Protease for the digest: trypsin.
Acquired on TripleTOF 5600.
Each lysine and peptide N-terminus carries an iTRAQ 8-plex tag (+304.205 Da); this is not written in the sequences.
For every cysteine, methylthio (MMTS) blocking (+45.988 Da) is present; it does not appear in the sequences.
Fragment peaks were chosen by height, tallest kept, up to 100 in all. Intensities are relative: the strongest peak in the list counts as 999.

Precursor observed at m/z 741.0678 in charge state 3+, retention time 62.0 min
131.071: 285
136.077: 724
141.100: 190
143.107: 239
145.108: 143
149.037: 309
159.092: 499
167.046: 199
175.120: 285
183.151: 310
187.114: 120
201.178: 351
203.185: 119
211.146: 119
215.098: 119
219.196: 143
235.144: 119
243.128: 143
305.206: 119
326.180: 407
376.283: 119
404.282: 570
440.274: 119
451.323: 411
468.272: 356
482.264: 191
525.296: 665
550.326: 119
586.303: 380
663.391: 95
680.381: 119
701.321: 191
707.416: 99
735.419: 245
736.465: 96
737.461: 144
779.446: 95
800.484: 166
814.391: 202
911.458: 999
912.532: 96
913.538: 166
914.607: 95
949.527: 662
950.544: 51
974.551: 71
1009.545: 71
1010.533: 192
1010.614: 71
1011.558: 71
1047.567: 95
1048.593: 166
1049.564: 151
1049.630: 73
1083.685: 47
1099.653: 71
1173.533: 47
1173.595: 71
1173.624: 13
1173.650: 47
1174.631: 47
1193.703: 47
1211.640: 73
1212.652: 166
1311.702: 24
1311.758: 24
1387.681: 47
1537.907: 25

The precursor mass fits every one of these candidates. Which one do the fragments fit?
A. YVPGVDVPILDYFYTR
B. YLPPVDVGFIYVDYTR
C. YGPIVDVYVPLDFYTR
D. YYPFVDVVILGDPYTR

Option C. Matching b and y ions: 3 for A, 2 for B, 12 for C and 2 for D.

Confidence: very high
Peak identities: 175.120 y1, 586.303 y4, 701.321 y5, 911.458 y7, 1010.533 y8, 1173.595 y9, 1387.681 y11, 468.272 b1, 525.296 b2, 949.527 b6, 1048.593 b7, 1211.640 b8, 440.274 a1, 136.077 imm(Y)